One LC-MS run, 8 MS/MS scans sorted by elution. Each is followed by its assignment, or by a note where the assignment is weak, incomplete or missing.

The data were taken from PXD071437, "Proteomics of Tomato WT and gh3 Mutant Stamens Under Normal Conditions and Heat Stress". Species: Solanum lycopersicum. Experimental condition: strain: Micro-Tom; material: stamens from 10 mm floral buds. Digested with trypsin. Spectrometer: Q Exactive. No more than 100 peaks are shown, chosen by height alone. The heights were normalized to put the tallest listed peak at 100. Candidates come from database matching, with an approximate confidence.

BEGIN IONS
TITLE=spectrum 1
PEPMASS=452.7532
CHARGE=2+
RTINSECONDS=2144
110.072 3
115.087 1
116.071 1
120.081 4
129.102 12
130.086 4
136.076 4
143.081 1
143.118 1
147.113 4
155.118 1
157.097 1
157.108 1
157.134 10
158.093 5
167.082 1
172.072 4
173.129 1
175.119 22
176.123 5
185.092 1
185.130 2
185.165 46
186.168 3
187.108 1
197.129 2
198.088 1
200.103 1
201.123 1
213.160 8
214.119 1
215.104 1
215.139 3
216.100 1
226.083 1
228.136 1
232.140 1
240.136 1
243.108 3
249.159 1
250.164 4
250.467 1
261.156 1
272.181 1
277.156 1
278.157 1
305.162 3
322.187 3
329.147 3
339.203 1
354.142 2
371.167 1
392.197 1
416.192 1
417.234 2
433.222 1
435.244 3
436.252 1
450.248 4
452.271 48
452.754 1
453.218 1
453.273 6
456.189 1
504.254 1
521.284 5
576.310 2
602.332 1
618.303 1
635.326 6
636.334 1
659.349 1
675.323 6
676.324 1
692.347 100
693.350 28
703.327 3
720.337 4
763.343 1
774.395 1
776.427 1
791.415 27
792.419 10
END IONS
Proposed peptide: IVGNAQFR
Conf.: 99%
PTMs: none
Protein: Uncharacterized protein (A0A3Q7F104)
Position in protein: 125-132
Measured neutral mass: 903.492 Da
Peaks accounted for:
* 120.081 = imm F
* 129.102 = int VG-28
* 157.097 = int VG
* 157.108 = y1-18
* 158.093 = y1-17
* 172.072 = int GN
* 175.119 = y1
* 176.123 = y1 isotope
* 185.165 = a2
* 186.168 = a2 isotope
* 200.103 = int AQ
* 213.160 = b2
* 243.108 = int GNA
* 305.162 = y2-17
* 322.187 = y2
* 371.167 = int GNAQ
* 433.222 = y3-17
* 450.248 = y3
* 452.754 = p^2
* 504.254 = y4-17
* 521.284 = y4
* 618.303 = y5-17
* 635.326 = y5
* 636.334 = y5 isotope
* 675.323 = y6-17
* 676.324 = y6-17 isotope
* 692.347 = y6
* 693.350 = y6 isotope
* 774.395 = y7-17
* 791.415 = y7
* 792.419 = y7 isotope

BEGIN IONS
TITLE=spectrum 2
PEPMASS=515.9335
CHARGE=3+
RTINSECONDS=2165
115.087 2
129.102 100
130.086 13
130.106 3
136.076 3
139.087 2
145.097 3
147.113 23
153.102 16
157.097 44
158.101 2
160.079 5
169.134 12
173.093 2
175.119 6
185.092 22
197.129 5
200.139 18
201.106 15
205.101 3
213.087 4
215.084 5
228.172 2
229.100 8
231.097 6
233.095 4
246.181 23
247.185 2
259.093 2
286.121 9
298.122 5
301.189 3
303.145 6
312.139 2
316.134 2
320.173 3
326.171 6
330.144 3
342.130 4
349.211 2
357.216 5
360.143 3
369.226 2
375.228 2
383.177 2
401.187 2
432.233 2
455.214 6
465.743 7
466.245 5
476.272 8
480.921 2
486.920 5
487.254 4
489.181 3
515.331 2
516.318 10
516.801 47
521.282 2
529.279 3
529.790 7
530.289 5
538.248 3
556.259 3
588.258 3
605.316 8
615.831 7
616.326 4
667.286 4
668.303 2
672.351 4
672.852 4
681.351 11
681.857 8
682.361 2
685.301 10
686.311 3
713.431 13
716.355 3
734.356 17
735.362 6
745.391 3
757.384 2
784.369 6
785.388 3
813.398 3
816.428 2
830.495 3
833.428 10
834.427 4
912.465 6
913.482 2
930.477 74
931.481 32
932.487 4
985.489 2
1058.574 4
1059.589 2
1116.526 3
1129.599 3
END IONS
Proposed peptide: SPMTAKPVEETEVK
Conf.: 99%
PTMs: none
Protein: Cytochrome c oxidase subunit 6b-1 (A0A3Q7G500)
Position in protein: 22-35
Measured neutral mass: 1544.779 Da
Peaks accounted for:
* 129.102 = y1-18
* 130.086 = y1-17
* 130.106 = y1-18 isotope
* 145.097 = int TA-28
* 147.113 = y1
* 157.097 = a2
* 158.101 = a2 isotope
* 169.134 = int PV-28
* 173.093 = int TA
* 185.092 = b2
* 197.129 = int PV
* 200.139 = int AK
* 201.106 = int PM-28
* 205.101 = int MT-28
* 213.087 = int ET-18
* 215.084 = int MT-18
* 228.172 = y2-18
* 229.100 = int PM
* 231.097 = int ET
* 233.095 = int MT
* 246.181 = y2
* 247.185 = y2 isotope
* 259.093 = int EE
* 298.122 = b3-18
* 301.189 = int TAK
* 316.134 = b3
* 326.171 = int PVE
* 342.130 = int EET-18
* 357.216 = y3-18
* 360.143 = int EET
* 375.228 = y3
* 401.187 = int PMTA
* 455.214 = int PVEE
* 465.743 = y8^2
* 466.245 = y8^2 isotope
* 476.272 = y4
* 486.920 = y13^3
* 487.254 = y13^3 isotope
* 489.181 = int EETE
* 521.282 = y9-17^2
* 529.279 = int PMTAK
* 529.790 = y9^2
* 530.289 = y9^2 isotope
* 556.259 = int PVEET
* 605.316 = y5
* 615.831 = y11^2
* 672.351 = y12-18^2
* 672.852 = y12-18^2 isotope
* 681.351 = y12^2
* 681.857 = y12^2 isotope
* 682.361 = y12^2 2nd isotope
* 685.301 = int PVEETE
* 686.311 = int PVEETE isotope
* 716.355 = y6-18
* 734.356 = y6
* 735.362 = y6 isotope
* 833.428 = y7
* 834.427 = y7 isotope
* 912.465 = y8-18
* 930.477 = y8
* 931.481 = y8 isotope
* 932.487 = y8 2nd isotope
* 1058.574 = y9
* 1129.599 = y10

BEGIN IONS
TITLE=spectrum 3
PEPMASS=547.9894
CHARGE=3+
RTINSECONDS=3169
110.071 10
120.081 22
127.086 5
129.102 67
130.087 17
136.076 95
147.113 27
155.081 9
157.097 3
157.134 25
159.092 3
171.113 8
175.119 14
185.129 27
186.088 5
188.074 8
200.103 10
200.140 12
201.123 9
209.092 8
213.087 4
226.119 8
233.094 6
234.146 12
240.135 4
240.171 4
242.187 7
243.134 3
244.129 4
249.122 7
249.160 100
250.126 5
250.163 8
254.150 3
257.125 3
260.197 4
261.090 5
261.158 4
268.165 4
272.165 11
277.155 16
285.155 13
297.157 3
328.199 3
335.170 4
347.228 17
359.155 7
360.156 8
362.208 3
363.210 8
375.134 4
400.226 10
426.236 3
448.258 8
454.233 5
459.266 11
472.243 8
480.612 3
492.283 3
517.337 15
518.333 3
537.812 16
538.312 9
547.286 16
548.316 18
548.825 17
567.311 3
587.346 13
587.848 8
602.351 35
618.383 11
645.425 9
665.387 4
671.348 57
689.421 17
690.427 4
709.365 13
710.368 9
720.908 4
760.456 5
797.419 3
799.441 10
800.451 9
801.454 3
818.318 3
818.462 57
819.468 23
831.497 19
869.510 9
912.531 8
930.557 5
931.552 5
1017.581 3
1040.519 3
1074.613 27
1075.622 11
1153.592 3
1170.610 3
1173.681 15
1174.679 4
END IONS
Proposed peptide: IAQGVVGSVADKGTVLK
Conf.: 99%
PTMs: none
Protein: Inosine-5'-monophosphate dehydrogenase (LOC101266279, A0A3Q7IKJ5)
Position in protein: 422-438
Measured neutral mass: 1640.946 Da
Peaks accounted for:
* 129.102 = y1-18
* 130.087 = y1-17
* 147.113 = y1
* 157.134 = a2
* 185.129 = b2
* 226.119 = int VGS-18
* 242.187 = y2-18
* 244.129 = int VGS
* 257.125 = int AQG
* 260.197 = y2
* 285.155 = int QGV
* 517.337 = y5
* 537.812 = y11^2
* 538.312 = y11^2 isotope
* 587.346 = y12^2
* 587.848 = y12^2 isotope
* 645.425 = y6
* 665.387 = y14^2
* 720.908 = y15-17^2
* 760.456 = y7
* 831.497 = y8
* 930.557 = y9
* 931.552 = y9 isotope
* 1017.581 = y10
* 1074.613 = y11
* 1075.622 = y11 isotope
* 1173.681 = y12
* 1174.679 = y12 isotope

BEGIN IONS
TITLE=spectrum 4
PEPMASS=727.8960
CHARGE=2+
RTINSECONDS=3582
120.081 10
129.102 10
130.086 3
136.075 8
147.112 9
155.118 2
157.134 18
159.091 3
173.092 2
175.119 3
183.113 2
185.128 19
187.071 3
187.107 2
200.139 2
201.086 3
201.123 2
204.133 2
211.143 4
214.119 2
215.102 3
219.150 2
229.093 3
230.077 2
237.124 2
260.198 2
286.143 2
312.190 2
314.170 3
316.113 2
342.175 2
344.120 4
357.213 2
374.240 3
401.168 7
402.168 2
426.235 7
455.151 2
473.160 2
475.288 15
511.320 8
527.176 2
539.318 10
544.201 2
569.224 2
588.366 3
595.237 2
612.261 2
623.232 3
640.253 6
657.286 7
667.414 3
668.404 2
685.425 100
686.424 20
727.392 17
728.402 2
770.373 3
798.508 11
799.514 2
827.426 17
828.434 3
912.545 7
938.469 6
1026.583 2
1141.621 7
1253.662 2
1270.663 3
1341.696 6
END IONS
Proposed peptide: IAEDNNIPLTNIK
Conf.: 99%
PTMs: none
Protein: Acetyltransferase component of pyruvate dehydrogenase complex (LOC101244498, A0A3Q7H441)
Position in protein: 274-286
Measured neutral mass: 1453.777 Da
Peaks accounted for:
* 129.102 = y1-18
* 130.086 = y1-17
* 147.112 = y1
* 157.134 = a2
* 173.092 = int AE-28
* 185.128 = b2
* 201.086 = int AE
* 211.143 = int IP
* 229.093 = int NN
* 230.077 = int DN
* 260.198 = y2
* 312.190 = int PLT
* 314.170 = b3
* 316.113 = int AED
* 342.175 = int NNI
* 344.120 = int DNN
* 357.213 = y3-17
* 374.240 = y3
* 426.235 = int PLTN
* 473.160 = int EDNN
* 475.288 = y4
* 539.318 = int PLTNI
* 588.366 = y5
* 640.253 = b6-17
* 657.286 = b6
* 667.414 = y6-18
* 668.404 = y6-17
* 685.425 = y6
* 686.424 = y6 isotope
* 770.373 = b7
* 798.508 = y7
* 799.514 = y7 isotope
* 912.545 = y8
* 1026.583 = y9
* 1141.621 = y10
* 1270.663 = y11
* 1341.696 = y12

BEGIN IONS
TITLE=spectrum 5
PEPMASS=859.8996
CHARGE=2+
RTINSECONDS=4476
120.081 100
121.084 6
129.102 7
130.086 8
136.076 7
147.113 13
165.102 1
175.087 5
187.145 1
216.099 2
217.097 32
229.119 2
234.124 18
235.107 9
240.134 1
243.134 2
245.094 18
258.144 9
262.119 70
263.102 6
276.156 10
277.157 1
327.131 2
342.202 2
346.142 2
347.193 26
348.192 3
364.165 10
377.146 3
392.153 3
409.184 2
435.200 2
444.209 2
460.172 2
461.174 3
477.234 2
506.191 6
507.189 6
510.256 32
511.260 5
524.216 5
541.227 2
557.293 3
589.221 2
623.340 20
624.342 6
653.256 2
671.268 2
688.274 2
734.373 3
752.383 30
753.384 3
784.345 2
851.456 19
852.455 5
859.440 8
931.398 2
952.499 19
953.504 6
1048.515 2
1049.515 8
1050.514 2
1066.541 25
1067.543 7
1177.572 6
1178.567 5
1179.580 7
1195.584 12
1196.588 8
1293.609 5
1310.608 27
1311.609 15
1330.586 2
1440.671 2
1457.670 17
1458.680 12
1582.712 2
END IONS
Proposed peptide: FNFDENTVELYAEK
Conf.: 99%
PTMs: none
Protein: KH type-2 domain-containing protein (LOC101257282, A0A3Q7HBR5)
Position in protein: 80-93
Measured neutral mass: 1717.785 Da
Peaks accounted for:
* 120.081 = imm F
* 121.084 = imm F isotope
* 129.102 = y1-18
* 130.086 = y1-17
* 136.076 = imm Y
* 147.113 = y1
* 216.099 = int NT
* 229.119 = int VE
* 234.124 = a2
* 235.107 = int YA
* 243.134 = int EL
* 245.094 = b2-17
* 258.144 = y2-18
* 262.119 = b2
* 263.102 = int FD
* 276.156 = y2
* 277.157 = int LY
* 342.202 = int VEL
* 347.193 = y3
* 348.192 = int LYA
* 377.146 = int NFD
* 409.184 = b3
* 444.209 = int ENTV
* 477.234 = int ELYA
* 506.191 = int NFDE
* 507.189 = b4-17
* 510.256 = y4
* 511.260 = y4 isotope
* 524.216 = b4
* 623.340 = y5
* 624.342 = y5 isotope
* 653.256 = b5
* 734.373 = y6-18
* 752.383 = y6
* 753.384 = y6 isotope
* 851.456 = y7
* 852.455 = y7 isotope
* 952.499 = y8
* 953.504 = y8 isotope
* 1049.515 = y9-17
* 1050.514 = y9-17 isotope
* 1066.541 = y9
* 1067.543 = y9 isotope
* 1177.572 = y10-18
* 1178.567 = y10-18 isotope
* 1179.580 = y10-18 2nd isotope
* 1195.584 = y10
* 1196.588 = y10 isotope
* 1310.608 = y11
* 1311.609 = y11 isotope
* 1457.670 = y12
* 1458.680 = y12 isotope

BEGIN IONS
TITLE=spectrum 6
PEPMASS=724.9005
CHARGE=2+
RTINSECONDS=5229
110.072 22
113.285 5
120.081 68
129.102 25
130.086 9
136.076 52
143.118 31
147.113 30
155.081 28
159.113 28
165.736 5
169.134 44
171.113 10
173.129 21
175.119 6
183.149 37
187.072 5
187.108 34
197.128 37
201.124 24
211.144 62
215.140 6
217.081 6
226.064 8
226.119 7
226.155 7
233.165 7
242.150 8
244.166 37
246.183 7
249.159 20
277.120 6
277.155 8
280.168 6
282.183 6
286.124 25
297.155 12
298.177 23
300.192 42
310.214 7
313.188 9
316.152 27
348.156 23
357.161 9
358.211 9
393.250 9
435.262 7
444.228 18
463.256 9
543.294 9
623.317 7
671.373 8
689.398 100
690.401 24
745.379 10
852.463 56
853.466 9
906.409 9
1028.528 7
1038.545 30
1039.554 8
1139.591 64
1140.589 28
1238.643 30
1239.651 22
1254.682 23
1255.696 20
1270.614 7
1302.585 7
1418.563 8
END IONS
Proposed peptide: LPVTWYPQAFVK
Conf.: 99%
PTMs: none
Measured neutral mass: 1447.786 Da
Peaks accounted for:
* 120.081 = imm F
* 129.102 = y1-18
* 130.086 = y1-17
* 136.076 = imm Y
* 147.113 = y1
* 169.134 = int PV-28
* 173.129 = int VT-28
* 183.149 = a2
* 197.128 = int PV
* 201.124 = int VT
* 211.144 = b2
* 226.119 = int PQ
* 246.183 = y2
* 280.168 = int PVT-18
* 297.155 = int PQA
* 298.177 = int PVT
* 310.214 = b3
* 393.250 = y3
* 444.228 = int PQAF
* 543.294 = int PQAFV
* 689.398 = y6
* 690.401 = y6 isotope
* 852.463 = y7
* 853.466 = y7 isotope
* 1038.545 = y8
* 1039.554 = y8 isotope
* 1139.591 = y9
* 1140.589 = y9 isotope
* 1238.643 = y10
* 1239.651 = y10 isotope

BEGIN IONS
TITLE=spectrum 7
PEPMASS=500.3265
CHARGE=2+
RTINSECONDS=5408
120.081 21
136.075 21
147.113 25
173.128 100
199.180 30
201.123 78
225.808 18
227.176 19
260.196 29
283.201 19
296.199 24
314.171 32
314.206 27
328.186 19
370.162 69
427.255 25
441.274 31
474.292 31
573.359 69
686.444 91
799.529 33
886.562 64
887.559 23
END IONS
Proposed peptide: LSLLVDVLK
Conf.: 99%
PTMs: none
Protein: FAD-binding PCMH-type domain-containing protein (LOC101252744, A0A3Q7IYN3)
Position in protein: 271-279
Measured neutral mass: 998.638 Da
Peaks accounted for:
* 147.113 = y1
* 173.128 = a2
* 199.180 = int LL-28
* 201.123 = b2
* 227.176 = int LL
* 260.196 = y2
* 296.199 = b3-18
* 314.171 = int VDV
* 314.206 = b3
* 328.186 = int LVD
* 427.255 = int LVDV
* 474.292 = y4
* 573.359 = y5
* 686.444 = y6
* 799.529 = y7
* 886.562 = y8
* 887.559 = y8 isotope

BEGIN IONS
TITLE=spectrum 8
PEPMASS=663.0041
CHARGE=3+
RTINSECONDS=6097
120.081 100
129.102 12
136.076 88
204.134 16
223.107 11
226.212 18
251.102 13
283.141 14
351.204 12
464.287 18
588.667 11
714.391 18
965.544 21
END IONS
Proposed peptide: FSDPGQINYPSFAVLFGK
Conf.: 60%
Measured neutral mass: 1985.990 Da
Peaks accounted for:
* 120.081 = imm F
* 129.102 = y1-18
* 136.076 = imm Y
* 204.134 = y2
* 283.141 = int PGQ
* 351.204 = y3
* 464.287 = y4
* 965.544 = y9